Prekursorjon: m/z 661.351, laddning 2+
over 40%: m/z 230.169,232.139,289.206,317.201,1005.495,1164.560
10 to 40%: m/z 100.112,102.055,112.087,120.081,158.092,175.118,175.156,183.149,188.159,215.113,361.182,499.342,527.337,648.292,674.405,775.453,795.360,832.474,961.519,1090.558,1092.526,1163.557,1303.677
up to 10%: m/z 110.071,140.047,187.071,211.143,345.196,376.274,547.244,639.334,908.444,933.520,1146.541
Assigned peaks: 102.06 -> E immonium | 112.09 -> R-17 immonium | 120.08 -> F immonium | 158.09 -> y1-17 | 175.12 -> y1 | 183.15 -> internal PI-28 | 187.07 -> internal GE | 211.14 -> internal PI | 215.11 -> y2-17 | 230.17 -> cleaved tag | 232.14 -> y2 | 289.21 -> a1 | 317.20 -> b1 | 361.18 -> y3 | 499.34 -> a3 | 527.34 -> b3 | 547.24 -> y5 | 648.29 -> y6 | 674.41 -> b4 | 775.45 -> b5 | 795.36 -> y7 | 832.47 -> b6 | 908.44 -> y8 | 933.52 -> a7 | 961.52 -> b7 | 1005.50 -> y9 | 1090.56 -> b8
Possible sequences:
#1 [TMT6plex]-SPIFTGEEGR, 99%
Modified residues: a TMT 6/10/11-plex tag on the N-terminus | Elemental formula: C55[13C]4H93N14[15N]O19 | Theoretical neutral mass: 1320.6877 Da | Cleavages seen: 9 of 9 | Protein: 5'-nucleotidase (NEMVEDRAFT_v1g184899, A7S2K3) | Protein's organism: Nematostella vectensis | Measured neutral mass: 1320.687 Da

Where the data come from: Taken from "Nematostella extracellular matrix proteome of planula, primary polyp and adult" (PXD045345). Sample from Nematostella vectensis. Experimental condition: material: decellularized mesoglea (extracellular matrix). enzyme=trypsin. Instrument: Q Exactive.